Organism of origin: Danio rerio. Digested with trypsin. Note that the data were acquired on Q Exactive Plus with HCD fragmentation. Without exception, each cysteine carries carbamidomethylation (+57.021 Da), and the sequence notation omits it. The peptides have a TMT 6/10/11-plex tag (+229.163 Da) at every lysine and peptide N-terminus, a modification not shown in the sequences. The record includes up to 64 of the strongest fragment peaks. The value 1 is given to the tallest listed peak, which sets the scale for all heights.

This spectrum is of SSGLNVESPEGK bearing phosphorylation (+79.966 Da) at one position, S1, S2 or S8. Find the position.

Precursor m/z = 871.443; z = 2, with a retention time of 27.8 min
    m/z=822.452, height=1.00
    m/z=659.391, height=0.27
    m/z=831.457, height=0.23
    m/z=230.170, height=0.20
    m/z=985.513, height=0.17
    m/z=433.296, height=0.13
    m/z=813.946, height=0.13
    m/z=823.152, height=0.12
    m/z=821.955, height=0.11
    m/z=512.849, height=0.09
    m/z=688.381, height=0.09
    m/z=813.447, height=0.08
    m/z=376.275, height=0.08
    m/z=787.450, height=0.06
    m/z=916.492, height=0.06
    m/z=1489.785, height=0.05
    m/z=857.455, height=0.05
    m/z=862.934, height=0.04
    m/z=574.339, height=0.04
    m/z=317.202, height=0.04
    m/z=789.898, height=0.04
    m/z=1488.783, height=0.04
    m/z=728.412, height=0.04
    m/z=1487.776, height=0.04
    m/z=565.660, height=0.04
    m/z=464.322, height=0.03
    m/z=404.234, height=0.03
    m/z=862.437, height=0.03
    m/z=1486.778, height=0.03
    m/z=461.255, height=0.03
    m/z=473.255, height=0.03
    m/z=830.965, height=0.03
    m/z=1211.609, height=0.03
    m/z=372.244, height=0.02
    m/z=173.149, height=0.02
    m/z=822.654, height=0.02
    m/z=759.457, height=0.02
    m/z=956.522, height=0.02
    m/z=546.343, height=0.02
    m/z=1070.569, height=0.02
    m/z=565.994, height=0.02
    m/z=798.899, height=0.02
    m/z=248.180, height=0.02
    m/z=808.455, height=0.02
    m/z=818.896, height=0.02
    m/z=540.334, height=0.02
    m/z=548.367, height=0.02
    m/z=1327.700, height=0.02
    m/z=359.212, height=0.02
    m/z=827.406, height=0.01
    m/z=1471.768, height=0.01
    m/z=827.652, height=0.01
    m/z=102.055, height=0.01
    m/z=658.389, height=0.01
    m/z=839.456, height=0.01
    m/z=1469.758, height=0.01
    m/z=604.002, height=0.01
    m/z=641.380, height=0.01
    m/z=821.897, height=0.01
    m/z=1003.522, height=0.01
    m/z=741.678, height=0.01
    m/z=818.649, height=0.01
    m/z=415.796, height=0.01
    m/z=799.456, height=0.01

Modification site S8, peptide SSGLNVES(+79.97)PEGK. A fit to b5 at 688.381, b6 at 787.450 and b7 at 916.492 is obtained with S8 and not with S2. S8 fits b5 at 688.381, b6 at 787.450 and b7 at 916.492; the alternative, S1, fails to.

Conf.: near certain, 99%
What each peak is: {"822.452": "precursor-H3PO4(2+)", "659.391": "y4", "230.170": "tag ion", "985.513": "b8-H3PO4", "433.296": "y2", "688.381": "b5", "376.275": "y1", "787.450": "b6", "916.492": "b7", "857.455": "y6-H3PO4", "862.934": "precursor-NH3(2+)", "574.339": "b4", "317.202": "b1", "728.412": "y5-H3PO4", "404.234": "b2", "862.437": "precursor-H2O(2+)", "461.255": "b3", "1211.609": "b10-H3PO4", "759.457": "a6", "956.522": "y7-H3PO4", "546.343": "a4", "1070.569": "y8-H3PO4", "1327.700": "y11-H3PO4", "102.055": "imm. E", "641.380": "y4-H2O"}